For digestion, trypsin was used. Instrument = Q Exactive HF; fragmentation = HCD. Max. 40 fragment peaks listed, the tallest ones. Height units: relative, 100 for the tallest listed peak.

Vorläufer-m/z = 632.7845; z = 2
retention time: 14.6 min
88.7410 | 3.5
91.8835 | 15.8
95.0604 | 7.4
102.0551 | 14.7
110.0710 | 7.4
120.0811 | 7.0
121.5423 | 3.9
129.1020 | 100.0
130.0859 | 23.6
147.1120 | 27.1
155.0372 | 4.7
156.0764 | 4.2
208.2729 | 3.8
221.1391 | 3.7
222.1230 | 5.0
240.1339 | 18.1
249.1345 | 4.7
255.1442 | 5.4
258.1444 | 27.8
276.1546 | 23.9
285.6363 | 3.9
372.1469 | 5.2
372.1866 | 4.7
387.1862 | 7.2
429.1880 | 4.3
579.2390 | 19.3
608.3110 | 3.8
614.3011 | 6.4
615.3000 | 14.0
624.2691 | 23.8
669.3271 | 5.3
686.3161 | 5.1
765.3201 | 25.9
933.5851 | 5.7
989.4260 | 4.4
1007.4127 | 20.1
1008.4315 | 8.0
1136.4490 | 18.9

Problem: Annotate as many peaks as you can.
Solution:
- y1 +K, 147.1120
- y2 +E, 276.1546
- y4 +C(+71.04)E, 579.2390
- y5 +W, 765.3201
- y7 +NQ, 1007.4127
- y8 +E, 1136.4490
- b2 +KE, 258.1444
- b3 +N, 372.1866
- b5 +QW, 686.3161
- b7 +C(+71.04)E, 989.4260
- y1-H2O, 129.1020
- y1-NH3, 130.0859
- y3-H2O, 387.1862
- b2-H2O, 240.1339
- parent-NH3++, 624.2691
- internal-ENQ, 372.1469
- internal-NQW, 429.1880
- immonium E, 102.0551

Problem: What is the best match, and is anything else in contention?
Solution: KENQWC(+71.04)EEK, probability 99%